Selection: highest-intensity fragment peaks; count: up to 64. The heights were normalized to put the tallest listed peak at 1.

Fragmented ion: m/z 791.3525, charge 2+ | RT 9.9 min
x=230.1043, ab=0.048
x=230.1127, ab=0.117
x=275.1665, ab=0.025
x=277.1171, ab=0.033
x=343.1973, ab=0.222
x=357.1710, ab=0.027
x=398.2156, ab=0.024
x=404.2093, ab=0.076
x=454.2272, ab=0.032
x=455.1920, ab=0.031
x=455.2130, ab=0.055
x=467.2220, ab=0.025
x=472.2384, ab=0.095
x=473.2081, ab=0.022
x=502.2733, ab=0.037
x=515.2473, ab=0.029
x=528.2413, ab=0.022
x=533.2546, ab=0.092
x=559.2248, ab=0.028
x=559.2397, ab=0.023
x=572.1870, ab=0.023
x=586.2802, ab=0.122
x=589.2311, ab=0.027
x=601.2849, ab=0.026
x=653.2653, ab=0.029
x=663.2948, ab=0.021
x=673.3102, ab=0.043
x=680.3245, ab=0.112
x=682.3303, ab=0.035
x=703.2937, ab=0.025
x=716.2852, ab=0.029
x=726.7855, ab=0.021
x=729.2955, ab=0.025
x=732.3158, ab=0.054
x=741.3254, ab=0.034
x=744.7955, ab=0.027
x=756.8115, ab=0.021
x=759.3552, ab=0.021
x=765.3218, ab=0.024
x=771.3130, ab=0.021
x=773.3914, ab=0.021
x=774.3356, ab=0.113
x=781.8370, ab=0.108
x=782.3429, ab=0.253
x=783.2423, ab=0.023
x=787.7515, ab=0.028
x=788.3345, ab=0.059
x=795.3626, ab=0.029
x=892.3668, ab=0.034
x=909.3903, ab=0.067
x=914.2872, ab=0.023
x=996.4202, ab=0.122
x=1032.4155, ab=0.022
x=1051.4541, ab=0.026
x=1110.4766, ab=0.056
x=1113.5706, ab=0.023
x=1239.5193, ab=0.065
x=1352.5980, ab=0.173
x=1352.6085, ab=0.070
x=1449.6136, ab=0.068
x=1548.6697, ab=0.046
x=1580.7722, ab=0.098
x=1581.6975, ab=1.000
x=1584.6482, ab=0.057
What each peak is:
m/z 1581.70: precursor
m/z 782.34: precursor-18^2+
m/z 343.20: b3
m/z 1352.60: y11
m/z 586.28: b5
m/z 996.42: y8
m/z 230.11: b2
m/z 680.32: y5
m/z 472.24: b4
m/z 533.25: y4
m/z 404.21: y3
m/z 909.39: y7
m/z 1239.52: y10
m/z 788.33: b7
m/z 1110.48: y9
m/z 455.21: b4-17
m/z 732.32: y12-17^2+
m/z 673.31: b6
m/z 892.37: y7-17
m/z 277.12: int FE
m/z 454.23: b4-18
m/z 455.19: y7^2+
m/z 515.25: y4-18
m/z 275.17: y2
m/z 1032.42: b9-17
m/z 663.29: y5-17
m/z 771.31: b7-17
Interpretation: TQLENSDNFEEQK (high, 99%)
Modifications: none
Formula: C65H100N18O28
Error: -3.2 ppm
Share of listed intensity explained: 69%
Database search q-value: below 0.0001
Order not shown by the fragments: T1-Q2, Q12-K13

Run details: The material is from Saccharomyces cerevisiae. Sample details: strain: BY4741; material: isolated vacuoles; genotype: vps35 deletion; time: stationary phase. Digestion was done with trypsin. Instrument of acquisition: timsTOF Pro.